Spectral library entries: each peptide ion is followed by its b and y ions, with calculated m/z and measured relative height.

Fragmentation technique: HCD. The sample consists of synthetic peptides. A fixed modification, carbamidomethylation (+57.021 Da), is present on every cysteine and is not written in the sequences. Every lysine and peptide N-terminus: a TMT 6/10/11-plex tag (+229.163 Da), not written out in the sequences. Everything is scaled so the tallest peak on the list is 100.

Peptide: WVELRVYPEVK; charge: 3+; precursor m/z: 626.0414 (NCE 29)
BEGIN PEAKS
Mz 963.571 Int 3.0 y_6
Mz 864.503 Int 4.0 y_5
Mz 757.445 Int 3.0 b_4
Mz 750.924 Int 3.0 b_10^2
Mz 730.937 Int 7.0 y_10^2
Mz 701.440 Int 29.0 y_4
Mz 681.403 Int 3.0 y_9^2
Mz 644.361 Int 56.0 b_3
Mz 616.882 Int 100.0 y_8^2
Mz 588.342 Int 9.0 b_7^2
Mz 515.318 Int 6.0 b_2
Mz 506.811 Int 4.0 b_6^2
Mz 475.344 Int 13.0 y_2
Mz 457.276 Int 14.0 b_5^2
Mz 432.755 Int 3.0 y_5^2
Mz 416.250 Int 10.0 b_1
Mz 376.276 Int 12.0 y_1
Mz 351.223 Int 14.0 y_4^2
END PEAKS

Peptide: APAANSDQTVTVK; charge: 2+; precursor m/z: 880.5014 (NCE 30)
BEGIN PEAKS
Mz 1459.795 Int 13.0 y_12
Mz 1291.706 Int 5.0 y_10
Mz 1220.668 Int 6.0 y_9
Mz 1184.611 Int 7.0 b_10
Mz 1106.625 Int 7.0 y_8
Mz 1085.542 Int 7.0 b_9
Mz 1019.593 Int 6.0 y_7
Mz 984.495 Int 4.0 b_8
Mz 904.567 Int 24.0 y_6
Mz 856.436 Int 25.0 b_7
Mz 776.508 Int 11.0 y_5
Mz 741.409 Int 4.0 b_6
Mz 730.401 Int 40.0 y_12^2
Mz 675.460 Int 11.0 y_4
Mz 654.377 Int 9.0 b_5
Mz 576.392 Int 32.0 y_3
Mz 540.334 Int 12.0 b_4
Mz 475.344 Int 14.0 y_2
Mz 469.297 Int 12.0 b_3
Mz 398.260 Int 3.0 b_2
Mz 376.276 Int 51.0 y_1
Mz 301.207 Int 100.0 b_1
END PEAKS

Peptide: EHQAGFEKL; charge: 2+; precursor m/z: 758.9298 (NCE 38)
BEGIN PEAKS
Mz 1158.647 Int 32.0 y_8
Mz 1028.500 Int 22.0 b_7
Mz 1021.588 Int 36.0 y_7
Mz 899.457 Int 18.0 b_6
Mz 893.529 Int 85.0 y_6
Mz 822.492 Int 57.0 y_5
Mz 765.471 Int 15.0 y_4
Mz 752.389 Int 19.0 b_5
Mz 695.367 Int 44.0 b_4
Mz 693.383 Int 36.0 b_8^2
Mz 624.330 Int 85.0 b_3
Mz 618.402 Int 27.0 y_3
Mz 579.827 Int 24.0 y_8^2
Mz 496.272 Int 68.0 b_2
Mz 489.360 Int 45.0 y_2
Mz 359.213 Int 100.0 b_1
END PEAKS

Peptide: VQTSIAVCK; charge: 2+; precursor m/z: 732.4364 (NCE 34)
BEGIN PEAKS
Mz 1135.634 Int 19.0 y_8
Mz 1088.597 Int 4.0 b_8
Mz 1007.576 Int 14.0 y_7
Mz 928.567 Int 17.0 b_7
Mz 906.528 Int 15.0 y_6
Mz 829.498 Int 26.0 b_6
Mz 819.496 Int 10.0 y_5
Mz 758.461 Int 22.0 b_5
Mz 706.412 Int 45.0 y_4
Mz 645.377 Int 30.0 b_4
Mz 635.375 Int 28.0 y_3
Mz 558.345 Int 20.0 b_3
Mz 536.306 Int 53.0 y_2
Mz 457.297 Int 50.0 b_2
Mz 376.276 Int 36.0 y_1
Mz 329.239 Int 100.0 b_1
END PEAKS

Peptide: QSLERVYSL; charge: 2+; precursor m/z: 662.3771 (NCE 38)
BEGIN PEAKS
Mz 1105.620 Int 3.4 b_7
Mz 966.525 Int 52.8 y_8
Mz 879.493 Int 13.5 y_7
Mz 766.409 Int 12.4 y_6
Mz 687.387 Int 56.2 b_4
Mz 637.367 Int 40.5 y_5
Mz 596.830 Int 44.9 b_8^2
Mz 558.345 Int 68.6 b_3
Mz 553.314 Int 36.0 b_7^2
Mz 471.782 Int 20.2 b_6^2
Mz 445.261 Int 38.2 b_2
Mz 422.248 Int 100.0 b_5^2
Mz 382.197 Int 13.5 y_3
Mz 358.229 Int 61.8 b_1
Mz 219.134 Int 52.8 y_2
Mz 132.102 Int 15.7 y_1
END PEAKS

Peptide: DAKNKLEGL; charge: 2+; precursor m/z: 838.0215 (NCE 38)
BEGIN PEAKS
Mz 1330.846 Int 22.0 y_8
Mz 1259.809 Int 4.0 y_7
Mz 902.551 Int 17.0 y_6
Mz 887.535 Int 17.0 b_4
Mz 788.508 Int 13.0 y_5
Mz 773.492 Int 23.0 b_3
Mz 772.474 Int 21.0 b_8^2
Mz 743.963 Int 69.0 b_7^2
Mz 679.442 Int 32.0 b_6^2
Mz 665.927 Int 100.0 y_8^2
Mz 630.408 Int 4.0 y_7^2
Mz 622.900 Int 46.0 b_5^2
Mz 444.271 Int 4.0 b_4^2
Mz 416.234 Int 11.0 b_2
Mz 345.197 Int 46.0 b_1
END PEAKS

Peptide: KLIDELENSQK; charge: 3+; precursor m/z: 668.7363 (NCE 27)
BEGIN PEAKS
Mz 1076.578 Int 9.1 y_7
Mz 947.536 Int 3.0 y_6
Mz 834.452 Int 9.1 y_5
Mz 814.967 Int 6.1 b_10^2
Mz 750.937 Int 12.1 b_9^2
Mz 707.421 Int 27.3 b_8^2
Mz 705.409 Int 21.2 y_4
Mz 650.400 Int 51.5 b_7^2
Mz 591.366 Int 18.2 y_3
Mz 585.879 Int 45.5 b_6^2
Mz 529.337 Int 36.4 b_5^2
Mz 504.334 Int 15.1 y_2
Mz 464.815 Int 100.0 b_4^2
Mz 407.302 Int 24.2 b_3^2
Mz 376.276 Int 21.2 y_1
Mz 353.208 Int 3.0 y_4^2
Mz 350.760 Int 9.1 b_2^2
Mz 294.218 Int 3.0 b_1^2
END PEAKS

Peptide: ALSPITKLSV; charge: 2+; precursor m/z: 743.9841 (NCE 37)
BEGIN PEAKS
Mz 1186.761 Int 17.9 y_9
Mz 1073.677 Int 25.0 y_8
Mz 986.645 Int 50.0 y_7
Mz 812.508 Int 10.7 b_6
Mz 776.508 Int 28.6 y_5
Mz 711.460 Int 21.4 b_5
Mz 685.445 Int 32.2 b_9^2
Mz 675.460 Int 17.9 y_4
Mz 641.929 Int 42.8 b_8^2
Mz 585.387 Int 57.1 b_7^2
Mz 501.323 Int 89.3 b_3
Mz 414.291 Int 78.6 b_2
Mz 301.207 Int 100.0 b_1
END PEAKS

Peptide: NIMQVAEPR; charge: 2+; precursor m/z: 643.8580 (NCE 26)
BEGIN PEAKS
Mz 1112.597 Int 2.0 b_8
Mz 1015.544 Int 75.0 b_7
Mz 943.503 Int 7.0 y_8
Mz 886.502 Int 15.0 b_6
Mz 830.419 Int 9.0 y_7
Mz 815.465 Int 13.0 b_5
Mz 716.396 Int 13.0 b_4
Mz 699.378 Int 5.0 y_6
Mz 588.338 Int 9.0 b_3
Mz 571.320 Int 2.0 y_5
Mz 457.297 Int 10.0 b_2
Mz 401.214 Int 1.0 y_3
Mz 344.213 Int 10.0 b_1
Mz 272.172 Int 100.0 y_2
Mz 175.119 Int 5.0 y_1
END PEAKS

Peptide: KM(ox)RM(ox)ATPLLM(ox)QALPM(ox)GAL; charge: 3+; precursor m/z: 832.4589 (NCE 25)
BEGIN PEAKS
Mz 1118.608 Int 1.0 b_15^2
Mz 996.564 Int 100.0 b_13^2
Mz 940.022 Int 18.0 b_12^2
Mz 904.503 Int 5.0 b_11^2
Mz 840.474 Int 5.0 b_10^2
Mz 766.956 Int 4.0 b_9^2
Mz 710.414 Int 2.0 b_8^2
Mz 617.333 Int 6.0 y_6
Mz 605.346 Int 3.0 b_6^2
Mz 504.249 Int 89.0 y_5
Mz 260.160 Int 1.0 y_3
Mz 132.102 Int 1.0 y_1
END PEAKS

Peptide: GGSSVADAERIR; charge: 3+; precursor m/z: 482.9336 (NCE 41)
BEGIN PEAKS
Mz 1003.489 Int 3.0 b_9
Mz 874.447 Int 2.0 b_8
Mz 830.448 Int 5.0 y_7
Mz 803.410 Int 26.0 b_7
Mz 759.411 Int 6.0 y_6
Mz 688.383 Int 10.0 b_6
Mz 644.384 Int 12.0 y_5
Mz 617.346 Int 25.0 b_5
Mz 580.805 Int 9.0 y_11^2
Mz 580.299 Int 11.0 b_10^2
Mz 573.347 Int 3.0 y_4
Mz 552.294 Int 2.0 y_10^2
Mz 518.277 Int 84.0 b_4
Mz 508.778 Int 3.0 y_9^2
Mz 465.262 Int 4.0 y_8^2
Mz 444.304 Int 4.0 y_3
Mz 431.245 Int 20.0 b_3
Mz 415.728 Int 4.0 y_7^2
Mz 380.209 Int 4.0 y_6^2
Mz 344.213 Int 3.0 b_2
Mz 322.696 Int 100.0 y_5^2
Mz 288.203 Int 13.0 y_2
Mz 287.192 Int 2.0 b_1
Mz 222.656 Int 18.0 y_3^2
Mz 175.119 Int 48.0 y_1
END PEAKS

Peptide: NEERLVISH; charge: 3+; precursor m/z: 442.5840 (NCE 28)
BEGIN PEAKS
Mz 970.552 Int 3.0 b_6
Mz 602.298 Int 5.0 b_3
Mz 585.838 Int 100.0 b_8^2
Mz 568.345 Int 3.0 y_5
Mz 542.322 Int 33.0 b_7^2
Mz 485.780 Int 23.0 b_6^2
Mz 473.256 Int 23.0 b_2
Mz 455.261 Int 2.0 y_4
Mz 436.245 Int 6.0 b_5^2
Mz 427.248 Int 23.0 y_7^2
Mz 379.703 Int 8.0 b_4^2
Mz 362.727 Int 3.0 y_6^2
Mz 356.193 Int 4.0 y_3
Mz 344.213 Int 3.0 b_1
Mz 243.109 Int 14.0 y_2
Mz 156.077 Int 55.0 y_1
END PEAKS

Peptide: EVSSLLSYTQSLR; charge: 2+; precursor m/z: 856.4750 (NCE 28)
BEGIN PEAKS
Mz 1353.737 Int 23.0 y_12
Mz 1337.715 Int 9.0 b_10
Mz 1254.669 Int 27.0 y_11
Mz 1209.656 Int 9.0 b_9
Mz 1167.637 Int 10.0 y_10
Mz 1080.605 Int 17.0 y_9
Mz 967.521 Int 26.0 y_8
Mz 945.545 Int 19.0 b_7
Mz 858.513 Int 46.0 b_6
Mz 854.437 Int 40.0 y_7
Mz 767.405 Int 8.0 y_6
Mz 745.429 Int 43.0 b_5
Mz 632.345 Int 24.0 b_4
Mz 604.341 Int 17.0 y_5
Mz 545.313 Int 24.0 b_3
Mz 503.294 Int 6.0 y_4
Mz 458.281 Int 63.0 b_2
Mz 375.235 Int 9.0 y_3
Mz 359.213 Int 100.0 b_1
Mz 175.119 Int 67.0 y_1
END PEAKS